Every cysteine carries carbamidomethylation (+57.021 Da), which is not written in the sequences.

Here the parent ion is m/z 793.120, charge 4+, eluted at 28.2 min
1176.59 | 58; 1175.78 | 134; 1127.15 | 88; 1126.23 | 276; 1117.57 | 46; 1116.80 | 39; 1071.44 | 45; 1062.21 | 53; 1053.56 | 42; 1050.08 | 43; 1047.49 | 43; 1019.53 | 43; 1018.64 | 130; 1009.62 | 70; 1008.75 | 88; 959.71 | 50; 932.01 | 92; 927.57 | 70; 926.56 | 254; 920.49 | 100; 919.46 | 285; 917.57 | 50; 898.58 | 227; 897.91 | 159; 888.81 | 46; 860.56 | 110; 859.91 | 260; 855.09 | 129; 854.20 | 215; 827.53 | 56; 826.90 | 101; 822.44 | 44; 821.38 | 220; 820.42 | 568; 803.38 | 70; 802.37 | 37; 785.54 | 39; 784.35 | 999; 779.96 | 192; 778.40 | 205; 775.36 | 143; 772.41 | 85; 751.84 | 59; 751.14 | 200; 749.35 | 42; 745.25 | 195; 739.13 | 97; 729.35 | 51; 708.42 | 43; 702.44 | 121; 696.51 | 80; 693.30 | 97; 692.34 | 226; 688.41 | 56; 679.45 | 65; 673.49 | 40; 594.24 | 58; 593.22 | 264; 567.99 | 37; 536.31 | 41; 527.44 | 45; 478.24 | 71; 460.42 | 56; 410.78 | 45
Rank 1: STHLSESESLPEHCLSGPSSQVQVDTTEK - 90%
Intensity explained: 59%
Bond coverage: 12 of 28
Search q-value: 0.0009
Assignments: 478.24: y4; 593.22: y5; 692.34: y6; 820.42: y7; 919.46: y8; 1047.49: y9; 688.41: y13²⁺; 1050.08: y19²⁺; 1071.44: b10; 536.31: b10²⁺; 897.91: b16²⁺; 926.56: b17²⁺; 1018.64: b19²⁺; 1062.21: b20²⁺; 1126.23: b21²⁺; 751.14: b21³⁺; 1175.78: b22²⁺; 784.35: b22³⁺; 826.90: b23³⁺; 932.01: b26³⁺; 1008.75: b28³⁺; 802.37: y7-H2O; 803.38: y7-NH3; 594.24: y5 M+1; 693.30: y6 M+1; 821.38: y7 M+1; 920.49: y8 M+1

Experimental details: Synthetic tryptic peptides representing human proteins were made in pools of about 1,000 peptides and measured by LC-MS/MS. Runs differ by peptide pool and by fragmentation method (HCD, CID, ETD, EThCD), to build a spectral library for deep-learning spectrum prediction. Conditions of this sample: run type: standard; material: synthetic tryptic peptide pool. Peptides were fragmented with CID and the spectra were recorded on Orbitrap Fusion ETD. Low-resolution MS/MS; allow 0.5 m/z on fragment masses. Sample: chemically synthesised peptides.